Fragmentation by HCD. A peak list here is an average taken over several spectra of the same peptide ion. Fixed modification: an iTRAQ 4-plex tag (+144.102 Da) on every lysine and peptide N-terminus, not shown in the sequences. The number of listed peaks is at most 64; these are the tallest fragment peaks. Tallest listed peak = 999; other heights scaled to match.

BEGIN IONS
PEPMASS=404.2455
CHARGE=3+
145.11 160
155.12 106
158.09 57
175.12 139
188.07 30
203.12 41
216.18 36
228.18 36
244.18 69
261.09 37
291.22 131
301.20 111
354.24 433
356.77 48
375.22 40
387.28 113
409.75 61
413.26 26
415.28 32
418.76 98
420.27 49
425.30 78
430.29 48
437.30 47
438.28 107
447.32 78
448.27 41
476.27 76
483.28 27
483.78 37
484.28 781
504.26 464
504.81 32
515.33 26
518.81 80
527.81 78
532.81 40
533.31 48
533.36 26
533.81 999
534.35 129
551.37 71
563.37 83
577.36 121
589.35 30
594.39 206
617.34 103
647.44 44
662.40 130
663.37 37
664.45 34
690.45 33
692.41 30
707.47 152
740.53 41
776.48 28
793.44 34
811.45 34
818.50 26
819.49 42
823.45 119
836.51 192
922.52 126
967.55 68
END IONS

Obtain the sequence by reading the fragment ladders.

The precursor, m/z 404.2455 with charge state 3+, has neutral mass 1209.715 Da.

y ions: C-terminus first, starting mass water plus a proton (19.018):
y1 175.12: +156.10 = R
y2 447.32: +272.20 = K(+144.10)
y3 594.39: +147.07 = F
y4 707.47: +113.08 = L/I
y5 836.51: +129.04 = E
y6 967.55: +131.04 = M
Remainder from the last y ion to MH+: 243.17 = V with the terminal +144.10

The b ladder begins at 1.007 (a proton) and is read from the N-terminus:
b1 244.18: +243.17 = V with the terminal +144.10
b2 375.22: +131.04 = M
b3 504.26: +129.04 = E
b4 617.34: +113.08 = L/I
What remains between the final b ion and the whole peptide (MH+, less water)? 575.37 = a gap, left open

Match: VMEIFKR, calculated mass 1209.715 Da. Note that the steps do not separate L from I.

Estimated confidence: high, 99%
Fragment annotation: 175.12 -> y1+ +R, 447.32 -> y2+ +K, 594.39 -> y3+ +F, 707.47 -> y4+ +I, 354.24 -> y4++, 836.51 -> y5+ +E, 418.76 -> y5++, 967.55 -> y6+ +M, 484.28 -> y6++, 244.18 -> b1+ +V, 375.22 -> b2+ +M, 504.26 -> b3+ +E, 617.34 -> b4+ +I, 518.81 -> b6++ +FK, 158.09 -> y1-NH3+, 430.29 -> y2-NH3+, 577.36 -> y3-NH3+, 690.45 -> y4-NH3+, 818.50 -> y5-H2O+, 819.49 -> y5-NH3+, 409.75 -> y5-H2O++, 216.18 -> a1+, 476.27 -> a3+, 589.35 -> a4+, 261.09 -> internal ME, 420.27 -> internal FK, 533.36 -> internal IFK, 662.40 -> internal EIFK, 145.11 -> whole tag